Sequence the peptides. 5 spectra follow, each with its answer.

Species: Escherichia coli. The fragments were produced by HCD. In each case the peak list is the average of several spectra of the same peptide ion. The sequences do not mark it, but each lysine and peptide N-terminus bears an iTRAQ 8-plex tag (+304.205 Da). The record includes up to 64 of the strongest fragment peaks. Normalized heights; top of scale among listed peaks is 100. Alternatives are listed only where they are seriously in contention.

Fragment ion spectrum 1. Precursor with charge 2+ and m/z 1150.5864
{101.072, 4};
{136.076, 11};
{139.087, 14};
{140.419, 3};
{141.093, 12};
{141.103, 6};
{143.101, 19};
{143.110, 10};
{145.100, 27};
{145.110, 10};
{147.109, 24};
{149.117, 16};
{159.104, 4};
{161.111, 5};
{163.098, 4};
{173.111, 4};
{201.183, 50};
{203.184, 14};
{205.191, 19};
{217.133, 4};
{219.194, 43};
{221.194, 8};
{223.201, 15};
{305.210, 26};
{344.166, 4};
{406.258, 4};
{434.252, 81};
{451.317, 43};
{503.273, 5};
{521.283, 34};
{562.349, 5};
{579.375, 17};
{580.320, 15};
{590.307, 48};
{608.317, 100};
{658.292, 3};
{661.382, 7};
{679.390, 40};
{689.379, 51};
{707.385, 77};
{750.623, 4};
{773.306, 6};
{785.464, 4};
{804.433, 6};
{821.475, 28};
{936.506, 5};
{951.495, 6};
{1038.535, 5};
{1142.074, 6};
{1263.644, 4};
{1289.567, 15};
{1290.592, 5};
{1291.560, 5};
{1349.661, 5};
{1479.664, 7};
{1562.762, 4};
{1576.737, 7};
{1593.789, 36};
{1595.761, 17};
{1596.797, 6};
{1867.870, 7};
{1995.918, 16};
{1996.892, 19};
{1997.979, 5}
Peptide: ESSVPFSYYDNQQK
How sure: secure
Peak identities:
{101.072, 4} = immonium Q;
{136.076, 11} = immonium Y;
{139.087, 14} = ?;
{140.419, 3} = ?;
{141.093, 12} = ?;
{141.103, 6} = ?;
{143.101, 19} = ?;
{143.110, 10} = ?;
{145.100, 27} = ?;
{145.110, 10} = ?;
{147.109, 24} = ?;
{149.117, 16} = ?;
{159.104, 4} = ?;
{161.111, 5} = ?;
{163.098, 4} = ?;
{173.111, 4} = ?;
{201.183, 50} = ?;
{203.184, 14} = ?;
{205.191, 19} = ?;
{217.133, 4} = ?;
{219.194, 43} = ?;
{221.194, 8} = ?;
{223.201, 15} = ?;
{305.210, 26} = cleaved tag;
{344.166, 4} = ?;
{406.258, 4} = a1;
{434.252, 81} = b1;
{451.317, 43} = y1;
{503.273, 5} = b2-H2O;
{521.283, 34} = b2;
{562.349, 5} = y2-NH3;
{579.375, 17} = y2;
{580.320, 15} = a3;
{590.307, 48} = b3-H2O;
{608.317, 100} = b3;
{658.292, 3} = internal PFSYY;
{661.382, 7} = ?;
{679.390, 40} = a4;
{689.379, 51} = b4-H2O;
{707.385, 77} = b4;
{750.623, 4} = ?;
{773.306, 6} = internal PFSYYD;
{785.464, 4} = ?;
{804.433, 6} = b5;
{821.475, 28} = y4;
{936.506, 5} = y5;
{951.495, 6} = b6;
{1038.535, 5} = b7;
{1142.074, 6} = p-NH3^2;
{1263.644, 4} = ?;
{1289.567, 15} = ?;
{1290.592, 5} = ?;
{1291.560, 5} = ?;
{1349.661, 5} = y8;
{1479.664, 7} = b10;
{1562.762, 4} = ?;
{1576.737, 7} = ?;
{1593.789, 36} = ?;
{1595.761, 17} = ?;
{1596.797, 6} = ?;
{1867.870, 7} = ?;
{1995.918, 16} = ?;
{1996.892, 19} = ?;
{1997.979, 5} = ?

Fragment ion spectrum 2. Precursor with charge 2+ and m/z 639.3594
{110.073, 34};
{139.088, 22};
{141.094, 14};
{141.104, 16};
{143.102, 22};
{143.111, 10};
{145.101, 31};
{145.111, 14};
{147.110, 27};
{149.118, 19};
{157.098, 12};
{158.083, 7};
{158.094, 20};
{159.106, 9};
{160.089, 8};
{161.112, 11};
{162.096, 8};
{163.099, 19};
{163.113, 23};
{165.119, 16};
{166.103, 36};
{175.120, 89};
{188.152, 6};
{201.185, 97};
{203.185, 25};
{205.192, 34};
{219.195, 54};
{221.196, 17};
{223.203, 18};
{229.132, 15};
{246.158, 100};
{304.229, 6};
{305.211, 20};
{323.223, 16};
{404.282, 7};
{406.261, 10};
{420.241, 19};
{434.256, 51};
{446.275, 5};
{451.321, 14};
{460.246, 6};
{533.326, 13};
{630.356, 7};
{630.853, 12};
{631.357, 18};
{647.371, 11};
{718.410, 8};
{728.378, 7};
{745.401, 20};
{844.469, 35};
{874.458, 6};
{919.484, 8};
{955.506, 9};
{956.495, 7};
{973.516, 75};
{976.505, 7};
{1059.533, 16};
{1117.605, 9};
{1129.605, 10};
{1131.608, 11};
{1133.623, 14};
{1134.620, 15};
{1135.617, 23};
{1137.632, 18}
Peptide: EVNANSLAR
How sure: secure
Peak identities:
{110.073, 34} = ?;
{139.088, 22} = ?;
{141.094, 14} = ?;
{141.104, 16} = ?;
{143.102, 22} = ?;
{143.111, 10} = ?;
{145.101, 31} = ?;
{145.111, 14} = ?;
{147.110, 27} = ?;
{149.118, 19} = ?;
{157.098, 12} = ?;
{158.083, 7} = ?;
{158.094, 20} = y1-NH3;
{159.106, 9} = ?;
{160.089, 8} = ?;
{161.112, 11} = ?;
{162.096, 8} = ?;
{163.099, 19} = ?;
{163.113, 23} = ?;
{165.119, 16} = ?;
{166.103, 36} = ?;
{175.120, 89} = y1;
{188.152, 6} = ?;
{201.185, 97} = ?;
{203.185, 25} = ?;
{205.192, 34} = ?;
{219.195, 54} = ?;
{221.196, 17} = ?;
{223.203, 18} = ?;
{229.132, 15} = y2-NH3;
{246.158, 100} = y2;
{304.229, 6} = ?;
{305.211, 20} = cleaved tag;
{323.223, 16} = ?;
{404.282, 7} = ?;
{406.261, 10} = a1;
{420.241, 19} = ?;
{434.256, 51} = b1;
{446.275, 5} = y4;
{451.321, 14} = ?;
{460.246, 6} = ?;
{533.326, 13} = b2;
{630.356, 7} = p-H2O^2;
{630.853, 12} = p-NH3^2;
{631.357, 18} = y6;
{647.371, 11} = b3;
{718.410, 8} = b4;
{728.378, 7} = y7-NH3;
{745.401, 20} = y7;
{844.469, 35} = y8;
{874.458, 6} = ?;
{919.484, 8} = b6;
{955.506, 9} = ?;
{956.495, 7} = ?;
{973.516, 75} = ?;
{976.505, 7} = ?;
{1059.533, 16} = ?;
{1117.605, 9} = ?;
{1129.605, 10} = ?;
{1131.608, 11} = ?;
{1133.623, 14} = ?;
{1134.620, 15} = ?;
{1135.617, 23} = ?;
{1137.632, 18} = ?

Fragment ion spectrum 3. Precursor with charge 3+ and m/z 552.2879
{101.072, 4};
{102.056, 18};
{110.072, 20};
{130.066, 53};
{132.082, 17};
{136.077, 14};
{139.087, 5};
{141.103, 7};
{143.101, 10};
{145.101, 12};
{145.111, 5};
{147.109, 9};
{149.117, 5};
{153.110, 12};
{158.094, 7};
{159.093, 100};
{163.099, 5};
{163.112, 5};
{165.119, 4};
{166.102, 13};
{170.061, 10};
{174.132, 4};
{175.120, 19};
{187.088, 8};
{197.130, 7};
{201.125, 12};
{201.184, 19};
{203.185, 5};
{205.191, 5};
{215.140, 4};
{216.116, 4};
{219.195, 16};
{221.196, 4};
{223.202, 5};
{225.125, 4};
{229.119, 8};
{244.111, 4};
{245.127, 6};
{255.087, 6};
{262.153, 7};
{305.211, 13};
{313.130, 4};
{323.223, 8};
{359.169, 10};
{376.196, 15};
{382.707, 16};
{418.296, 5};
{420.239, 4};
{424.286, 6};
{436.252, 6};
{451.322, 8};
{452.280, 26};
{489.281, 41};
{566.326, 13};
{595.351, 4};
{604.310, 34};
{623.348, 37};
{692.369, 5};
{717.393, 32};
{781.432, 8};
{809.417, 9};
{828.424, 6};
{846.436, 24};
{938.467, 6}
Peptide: FNGWELDINSR
How sure: secure
Peak identities:
{101.072, 4} = ?;
{102.056, 18} = immonium E;
{110.072, 20} = ?;
{130.066, 53} = ?;
{132.082, 17} = ?;
{136.077, 14} = ?;
{139.087, 5} = ?;
{141.103, 7} = ?;
{143.101, 10} = ?;
{145.101, 12} = ?;
{145.111, 5} = ?;
{147.109, 9} = ?;
{149.117, 5} = ?;
{153.110, 12} = ?;
{158.094, 7} = y1-NH3;
{159.093, 100} = immonium W;
{163.099, 5} = ?;
{163.112, 5} = ?;
{165.119, 4} = ?;
{166.102, 13} = ?;
{170.061, 10} = ?;
{174.132, 4} = ?;
{175.120, 19} = y1;
{187.088, 8} = ?;
{197.130, 7} = ?;
{201.125, 12} = internal LD-CO;
{201.184, 19} = ?;
{203.185, 5} = ?;
{205.191, 5} = ?;
{215.140, 4} = ?;
{216.116, 4} = internal GW-CO;
{219.195, 16} = ?;
{221.196, 4} = ?;
{223.202, 5} = ?;
{225.125, 4} = ?;
{229.119, 8} = internal LD;
{244.111, 4} = internal GW;
{245.127, 6} = y2-NH3;
{255.087, 6} = ?;
{262.153, 7} = y2;
{305.211, 13} = cleaved tag;
{313.130, 4} = ?;
{323.223, 8} = ?;
{359.169, 10} = y3-NH3;
{376.196, 15} = y3;
{382.707, 16} = ?;
{418.296, 5} = ?;
{420.239, 4} = ?;
{424.286, 6} = a1;
{436.252, 6} = ?;
{451.322, 8} = ?;
{452.280, 26} = b1;
{489.281, 41} = y4;
{566.326, 13} = b2;
{595.351, 4} = a3;
{604.310, 34} = y5;
{623.348, 37} = b3;
{692.369, 5} = ?;
{717.393, 32} = y6;
{781.432, 8} = ?;
{809.417, 9} = ?;
{828.424, 6} = y7-H2O;
{846.436, 24} = y7;
{938.467, 6} = b5

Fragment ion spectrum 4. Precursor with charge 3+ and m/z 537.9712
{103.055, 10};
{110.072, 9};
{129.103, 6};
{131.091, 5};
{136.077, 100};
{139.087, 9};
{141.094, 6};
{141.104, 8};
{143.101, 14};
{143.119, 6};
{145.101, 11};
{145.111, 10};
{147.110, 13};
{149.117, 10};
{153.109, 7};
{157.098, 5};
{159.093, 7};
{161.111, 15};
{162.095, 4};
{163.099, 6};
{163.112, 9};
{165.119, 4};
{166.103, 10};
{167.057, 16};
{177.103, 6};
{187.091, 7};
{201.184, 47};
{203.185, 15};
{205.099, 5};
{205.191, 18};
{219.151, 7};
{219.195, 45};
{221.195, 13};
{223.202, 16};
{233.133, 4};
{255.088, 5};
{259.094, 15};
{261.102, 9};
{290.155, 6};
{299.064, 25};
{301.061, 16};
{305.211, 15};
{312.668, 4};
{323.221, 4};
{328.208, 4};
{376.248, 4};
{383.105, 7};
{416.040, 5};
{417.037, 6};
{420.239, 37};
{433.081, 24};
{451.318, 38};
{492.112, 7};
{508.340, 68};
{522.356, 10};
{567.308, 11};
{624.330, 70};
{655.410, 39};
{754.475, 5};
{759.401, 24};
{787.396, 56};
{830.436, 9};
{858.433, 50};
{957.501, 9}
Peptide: DFGYAVFGK
How sure: secure
Peak identities:
{103.055, 10} = ?;
{110.072, 9} = ?;
{129.103, 6} = ?;
{131.091, 5} = ?;
{136.077, 100} = immonium Y;
{139.087, 9} = ?;
{141.094, 6} = ?;
{141.104, 8} = ?;
{143.101, 14} = ?;
{143.119, 6} = ?;
{145.101, 11} = ?;
{145.111, 10} = ?;
{147.110, 13} = ?;
{149.117, 10} = ?;
{153.109, 7} = ?;
{157.098, 5} = ?;
{159.093, 7} = ?;
{161.111, 15} = ?;
{162.095, 4} = ?;
{163.099, 6} = ?;
{163.112, 9} = ?;
{165.119, 4} = ?;
{166.103, 10} = ?;
{167.057, 16} = ?;
{177.103, 6} = internal FG-CO;
{187.091, 7} = ?;
{201.184, 47} = ?;
{203.185, 15} = ?;
{205.099, 5} = internal FG;
{205.191, 18} = ?;
{219.151, 7} = ?;
{219.195, 45} = ?;
{221.195, 13} = ?;
{223.202, 16} = ?;
{233.133, 4} = ?;
{255.088, 5} = ?;
{259.094, 15} = ?;
{261.102, 9} = ?;
{290.155, 6} = ?;
{299.064, 25} = ?;
{301.061, 16} = ?;
{305.211, 15} = cleaved tag;
{312.668, 4} = ?;
{323.221, 4} = ?;
{328.208, 4} = y3^2;
{376.248, 4} = ?;
{383.105, 7} = ?;
{416.040, 5} = ?;
{417.037, 6} = ?;
{420.239, 37} = b1;
{433.081, 24} = ?;
{451.318, 38} = y1;
{492.112, 7} = ?;
{508.340, 68} = y2;
{522.356, 10} = ?;
{567.308, 11} = b2;
{624.330, 70} = b3;
{655.410, 39} = y3;
{754.475, 5} = y4;
{759.401, 24} = a4;
{787.396, 56} = b4;
{830.436, 9} = a5;
{858.433, 50} = b5;
{957.501, 9} = b6

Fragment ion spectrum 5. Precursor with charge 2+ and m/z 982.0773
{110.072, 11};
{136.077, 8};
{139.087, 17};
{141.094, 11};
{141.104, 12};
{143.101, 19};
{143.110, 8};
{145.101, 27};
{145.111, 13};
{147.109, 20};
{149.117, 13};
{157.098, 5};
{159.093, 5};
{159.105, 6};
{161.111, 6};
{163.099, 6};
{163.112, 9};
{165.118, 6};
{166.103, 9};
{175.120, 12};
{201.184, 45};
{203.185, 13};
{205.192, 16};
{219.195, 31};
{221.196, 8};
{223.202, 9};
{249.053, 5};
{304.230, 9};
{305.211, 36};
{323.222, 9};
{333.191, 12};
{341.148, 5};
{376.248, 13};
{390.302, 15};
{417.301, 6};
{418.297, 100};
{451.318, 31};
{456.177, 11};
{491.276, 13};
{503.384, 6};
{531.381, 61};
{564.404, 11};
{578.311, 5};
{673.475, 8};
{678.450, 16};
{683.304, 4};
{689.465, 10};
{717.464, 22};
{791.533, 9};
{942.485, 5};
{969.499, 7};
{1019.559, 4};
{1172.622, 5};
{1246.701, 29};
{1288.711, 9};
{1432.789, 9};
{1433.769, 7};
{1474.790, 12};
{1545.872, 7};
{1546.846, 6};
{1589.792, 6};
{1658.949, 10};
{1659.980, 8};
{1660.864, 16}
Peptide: IIWPENDINLK
How sure: secure
Peak identities:
{110.072, 11} = ?;
{136.077, 8} = ?;
{139.087, 17} = ?;
{141.094, 11} = ?;
{141.104, 12} = ?;
{143.101, 19} = ?;
{143.110, 8} = ?;
{145.101, 27} = ?;
{145.111, 13} = ?;
{147.109, 20} = ?;
{149.117, 13} = ?;
{157.098, 5} = ?;
{159.093, 5} = immonium W;
{159.105, 6} = ?;
{161.111, 6} = ?;
{163.099, 6} = ?;
{163.112, 9} = ?;
{165.118, 6} = ?;
{166.103, 9} = ?;
{175.120, 12} = ?;
{201.184, 45} = ?;
{203.185, 13} = ?;
{205.192, 16} = ?;
{219.195, 31} = ?;
{221.196, 8} = ?;
{223.202, 9} = ?;
{249.053, 5} = ?;
{304.230, 9} = ?;
{305.211, 36} = cleaved tag;
{323.222, 9} = ?;
{333.191, 12} = ?;
{341.148, 5} = internal PEN;
{376.248, 13} = ?;
{390.302, 15} = a1;
{417.301, 6} = ?;
{418.297, 100} = b1;
{451.318, 31} = y1;
{456.177, 11} = internal PEND;
{491.276, 13} = ?;
{503.384, 6} = a2;
{531.381, 61} = b2;
{564.404, 11} = y2;
{578.311, 5} = ?;
{673.475, 8} = ?;
{678.450, 16} = y3;
{683.304, 4} = internal PENDIN;
{689.465, 10} = a3;
{717.464, 22} = b3;
{791.533, 9} = y4;
{942.485, 5} = ?;
{969.499, 7} = ?;
{1019.559, 4} = ?;
{1172.622, 5} = b7;
{1246.701, 29} = y8;
{1288.711, 9} = ?;
{1432.789, 9} = y9;
{1433.769, 7} = y9+i;
{1474.790, 12} = ?;
{1545.872, 7} = y10;
{1546.846, 6} = ?;
{1589.792, 6} = ?;
{1658.949, 10} = ?;
{1659.980, 8} = ?;
{1660.864, 16} = ?